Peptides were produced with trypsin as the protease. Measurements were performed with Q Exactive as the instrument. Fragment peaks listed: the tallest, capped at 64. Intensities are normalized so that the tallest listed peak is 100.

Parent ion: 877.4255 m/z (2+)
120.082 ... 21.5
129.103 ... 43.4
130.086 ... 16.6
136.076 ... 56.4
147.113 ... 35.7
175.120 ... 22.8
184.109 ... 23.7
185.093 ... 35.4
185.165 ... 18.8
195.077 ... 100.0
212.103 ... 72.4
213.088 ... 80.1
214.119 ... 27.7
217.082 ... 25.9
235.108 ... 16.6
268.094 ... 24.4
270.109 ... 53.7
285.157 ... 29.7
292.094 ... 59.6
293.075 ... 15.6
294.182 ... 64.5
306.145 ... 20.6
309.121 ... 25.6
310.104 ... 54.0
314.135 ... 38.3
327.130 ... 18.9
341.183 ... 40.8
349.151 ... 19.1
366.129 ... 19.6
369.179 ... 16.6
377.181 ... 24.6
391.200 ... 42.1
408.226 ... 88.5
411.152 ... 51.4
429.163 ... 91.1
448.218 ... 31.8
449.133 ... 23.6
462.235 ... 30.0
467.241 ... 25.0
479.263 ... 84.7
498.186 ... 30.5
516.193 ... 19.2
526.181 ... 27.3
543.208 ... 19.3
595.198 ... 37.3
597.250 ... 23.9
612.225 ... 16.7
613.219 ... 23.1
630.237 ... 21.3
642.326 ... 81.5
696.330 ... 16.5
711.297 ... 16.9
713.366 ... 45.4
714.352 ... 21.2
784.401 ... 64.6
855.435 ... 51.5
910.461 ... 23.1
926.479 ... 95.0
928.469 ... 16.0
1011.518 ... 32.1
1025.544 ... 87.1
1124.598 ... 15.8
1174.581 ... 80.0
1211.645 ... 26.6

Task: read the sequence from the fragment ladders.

Precursor record: m/z 877.4255 | charge 2+ | neutral mass 1752.836 Da.

The y series is read from the C-terminus and starts from water plus a proton (19.018):
y1 147.113: +128.095 = K
y2 294.182: +147.069 = F
y3 408.226: +114.044 = N
y4 479.263: +71.037 = A
y5 642.326: +163.063 = Y
y6 713.366: +71.040 = A
y7 784.401: +71.035 = A
y8 855.435: +71.034 = A
y9 926.479: +71.044 = A
y10 1025.544: +99.065 = V
y12 1211.645: +186.101 = possibly S + V (order not shown)
MH+ - last y ion: 542.20 = an open gap

b series from the N-terminal end, starting value H+ (1.007):
b2 212.103: +211.096 = possibly N + P (order not shown)
b3 327.130: +115.027 = D
b5 543.208: +216.078 = possibly D + T, or E + S (order not shown)
b6 630.237: +87.029 = S

Across the two ladders, b 630.237 to the complement of y 1025.544: 99.07 = V

What the steps support is [211.096]D[216.078]SVVAAAAYANFK; they leave the rest open.

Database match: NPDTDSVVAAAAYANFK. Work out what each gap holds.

211.096 = NP (calculated 211.096)
216.078 = TD (calculated 216.075)
The whole peptide comes to 1752.832 Da, against 1752.836 measured.

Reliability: 99%
Peak assignments: 147.11 is y1, 294.18 is y2, 408.23 is y3, 479.26 is y4, 642.33 is y5, 713.37 is y6, 784.40 is y7, 855.44 is y8, 926.48 is y9, 1025.54 is y10, 1211.65 is y12, 212.10 is b2, 327.13 is b3, 543.21 is b5, 630.24 is b6, 129.10 is y1-18, 130.09 is y1-17, 391.20 is y3-17, 462.24 is y4-17, 696.33 is y6-17, 195.08 is b2-17, 309.12 is b3-18, 310.10 is b3-17, 411.15 is b4-17, 526.18 is b5-17, 612.23 is b6-18, 613.22 is b6-17, 711.30 is b7-18, 184.11 is a2, 185.09 is int(PD-28), 213.09 is int(PD), 214.12 is int(AAA), 217.08 is int(DT), 235.11 is int(AY), 285.16 is int(AAAA), 306.15 is int(AAY), 314.14 is int(PDT), 349.15 is int(YAN), 377.18 is int(AAAY), 429.16 is int(PDTD), 516.19 is int(PDTDS), 120.08 is imm F, 136.08 is imm Y